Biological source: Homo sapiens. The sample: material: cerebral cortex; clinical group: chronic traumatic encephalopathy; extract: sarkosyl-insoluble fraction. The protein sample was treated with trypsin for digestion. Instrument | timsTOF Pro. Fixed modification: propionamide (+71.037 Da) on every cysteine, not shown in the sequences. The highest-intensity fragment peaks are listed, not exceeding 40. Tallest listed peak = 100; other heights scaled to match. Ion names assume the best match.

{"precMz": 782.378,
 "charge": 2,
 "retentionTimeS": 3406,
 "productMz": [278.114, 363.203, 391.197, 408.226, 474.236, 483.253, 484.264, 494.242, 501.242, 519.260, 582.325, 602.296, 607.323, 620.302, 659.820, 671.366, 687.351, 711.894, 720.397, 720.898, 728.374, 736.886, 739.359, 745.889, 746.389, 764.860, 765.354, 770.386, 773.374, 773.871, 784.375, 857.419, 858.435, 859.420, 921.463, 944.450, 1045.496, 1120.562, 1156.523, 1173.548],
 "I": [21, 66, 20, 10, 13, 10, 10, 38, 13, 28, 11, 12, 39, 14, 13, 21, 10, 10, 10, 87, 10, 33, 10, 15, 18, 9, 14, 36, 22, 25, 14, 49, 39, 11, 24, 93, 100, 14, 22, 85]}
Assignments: b3 at 278.11; y3 at 363.20; b4 at 391.20; y4 at 494.24; b5-H2O at 501.24; b5 at 519.26; b6-H2O at 602.30; y5 at 607.32; b6 at 620.30; y6 at 770.39; precursor-H2O++ at 773.37; precursor-NH3++ at 773.87; y7 at 857.42; y8 at 944.45; y9 at 1045.50; y10-NH3 at 1156.52; y10 at 1173.55
Interpretation: YGGLQTSSYLMSTR [confident, 99%]
Calculated monoisotopic mass: 1562.7399 Da | Intensity explained: 62% | From protein: Neurofilament light polypeptide (NEFL, P07196) | Taxon: Homo sapiens